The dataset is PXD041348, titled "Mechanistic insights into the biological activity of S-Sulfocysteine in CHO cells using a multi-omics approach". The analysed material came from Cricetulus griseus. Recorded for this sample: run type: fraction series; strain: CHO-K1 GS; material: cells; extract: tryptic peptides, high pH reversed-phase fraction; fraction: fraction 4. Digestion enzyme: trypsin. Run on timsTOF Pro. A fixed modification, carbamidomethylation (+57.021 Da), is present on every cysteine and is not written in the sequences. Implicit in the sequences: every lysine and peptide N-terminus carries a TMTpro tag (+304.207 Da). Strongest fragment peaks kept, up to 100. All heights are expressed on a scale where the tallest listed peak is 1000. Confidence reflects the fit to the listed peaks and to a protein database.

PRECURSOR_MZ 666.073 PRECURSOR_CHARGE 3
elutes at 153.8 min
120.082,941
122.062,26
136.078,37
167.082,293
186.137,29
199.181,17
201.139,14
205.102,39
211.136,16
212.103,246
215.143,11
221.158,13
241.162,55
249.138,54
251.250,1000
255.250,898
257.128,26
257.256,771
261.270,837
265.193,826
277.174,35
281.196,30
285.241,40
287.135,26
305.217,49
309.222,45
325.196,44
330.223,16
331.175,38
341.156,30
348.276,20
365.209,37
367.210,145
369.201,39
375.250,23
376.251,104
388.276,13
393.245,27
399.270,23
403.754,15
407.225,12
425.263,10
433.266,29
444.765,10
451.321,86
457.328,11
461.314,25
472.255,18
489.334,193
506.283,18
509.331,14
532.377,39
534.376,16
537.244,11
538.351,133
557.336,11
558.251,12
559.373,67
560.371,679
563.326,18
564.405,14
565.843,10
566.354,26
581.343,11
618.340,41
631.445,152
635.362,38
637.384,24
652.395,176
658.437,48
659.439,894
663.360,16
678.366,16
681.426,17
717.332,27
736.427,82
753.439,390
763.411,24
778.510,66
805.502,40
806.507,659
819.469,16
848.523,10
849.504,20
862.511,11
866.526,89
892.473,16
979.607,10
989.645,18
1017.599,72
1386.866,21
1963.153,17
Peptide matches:
1) ALAVFPNLLTNSK | 99%
PTMs: only the fixed ones; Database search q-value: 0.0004; From protein: Importin subunit alpha (Kpna2, G3HCT1); Residues: 336-348; Termini: one end was not made by the enzyme
Marked peaks: imm. F = 120.082, int PN = 212.103, b1 = 376.251, y1 = 451.321, int FPNL = 472.255, b2 = 489.334, a3 = 532.377, y2 = 538.351, b3 = 560.371, a4 = 631.445, y3-NH3 = 635.362, y3 = 652.395, b4 = 659.439, y4 = 753.439, a5 = 778.510, b5 = 806.507, y5-NH3 = 849.504, y5 = 866.526, y6 = 979.607, b7 = 1017.599